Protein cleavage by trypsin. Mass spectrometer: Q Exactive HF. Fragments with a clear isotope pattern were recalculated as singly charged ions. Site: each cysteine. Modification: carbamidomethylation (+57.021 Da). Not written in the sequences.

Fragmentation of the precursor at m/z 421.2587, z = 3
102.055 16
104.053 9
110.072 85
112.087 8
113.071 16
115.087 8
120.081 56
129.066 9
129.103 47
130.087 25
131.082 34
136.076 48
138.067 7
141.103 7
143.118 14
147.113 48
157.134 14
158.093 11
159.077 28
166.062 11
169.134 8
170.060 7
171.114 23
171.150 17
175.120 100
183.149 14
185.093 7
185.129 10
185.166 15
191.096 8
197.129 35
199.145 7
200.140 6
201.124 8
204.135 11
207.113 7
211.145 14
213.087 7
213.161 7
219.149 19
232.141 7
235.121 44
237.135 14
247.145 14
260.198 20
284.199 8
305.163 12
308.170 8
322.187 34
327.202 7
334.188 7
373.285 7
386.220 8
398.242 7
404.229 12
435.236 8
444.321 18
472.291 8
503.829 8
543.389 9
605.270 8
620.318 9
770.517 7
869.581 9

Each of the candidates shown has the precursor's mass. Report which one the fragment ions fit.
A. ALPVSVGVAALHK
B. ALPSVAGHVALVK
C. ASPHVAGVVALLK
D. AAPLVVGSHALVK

Answer C: ASPHVAGVVALLK.

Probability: 99%
Marked peaks: {"110.072": "Imm-H", "129.103": "y1-18", "130.087": "y1-17", "131.082": "a2", "147.113": "y1", "159.077": "b2", "260.198": "y2", "284.199": "int(VAL)", "327.202": "int(VAGV)", "334.188": "int(PHV)", "373.285": "y3", "444.321": "y4", "503.829": "y10^2", "543.389": "y5", "620.318": "b7", "770.517": "y8", "869.581": "y9"}